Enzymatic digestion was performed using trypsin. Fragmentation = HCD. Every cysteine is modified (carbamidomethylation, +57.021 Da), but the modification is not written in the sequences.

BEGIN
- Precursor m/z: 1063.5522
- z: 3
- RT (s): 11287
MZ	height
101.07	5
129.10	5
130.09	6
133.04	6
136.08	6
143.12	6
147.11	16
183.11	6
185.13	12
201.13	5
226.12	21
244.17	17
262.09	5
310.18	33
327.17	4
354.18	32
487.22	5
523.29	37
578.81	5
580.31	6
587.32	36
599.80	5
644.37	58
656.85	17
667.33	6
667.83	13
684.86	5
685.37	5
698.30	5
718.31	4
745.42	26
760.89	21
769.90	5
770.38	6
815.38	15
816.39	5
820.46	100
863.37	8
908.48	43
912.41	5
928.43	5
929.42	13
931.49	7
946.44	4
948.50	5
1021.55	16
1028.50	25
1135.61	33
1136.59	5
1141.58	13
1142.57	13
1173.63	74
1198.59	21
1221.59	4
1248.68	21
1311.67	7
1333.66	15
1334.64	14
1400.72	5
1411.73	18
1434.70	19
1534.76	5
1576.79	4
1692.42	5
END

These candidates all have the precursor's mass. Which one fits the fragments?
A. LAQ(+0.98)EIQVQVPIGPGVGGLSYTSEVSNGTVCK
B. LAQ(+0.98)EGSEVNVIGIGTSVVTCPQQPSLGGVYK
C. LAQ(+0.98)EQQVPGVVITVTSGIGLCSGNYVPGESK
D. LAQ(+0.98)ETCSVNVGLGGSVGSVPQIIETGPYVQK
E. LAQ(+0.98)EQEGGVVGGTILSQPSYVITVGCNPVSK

B, i.e. LAQ(+0.98)EGSEVNVIGIGTSVVTCPQQPSLGGVYK.

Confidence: almost certain
Fragment ions: {"101.07": "Imm-Q", "129.10": "y1-H2O", "130.09": "y1-NH3", "133.04": "Imm-C(cam)", "136.08": "Imm-Y", "147.11": "y1", "183.11": "internal VT-H2O", "185.13": "b2", "201.13": "internal VT", "226.12": "internal PQ", "262.09": "internal TC", "310.18": "y2", "354.18": "internal PQQ", "523.29": "y5", "578.81": "y11-NH3 2+", "587.32": "y11 2+", "667.33": "y12 2+", "698.30": "b7-H2O", "815.38": "b8", "820.46": "y8", "912.41": "b9-NH3", "929.42": "b9", "931.49": "y9-NH3", "948.50": "y9", "1028.50": "b10", "1141.58": "b11", "1173.63": "y11", "1198.59": "b12", "1311.67": "b13", "1333.66": "y12", "1434.70": "y13"}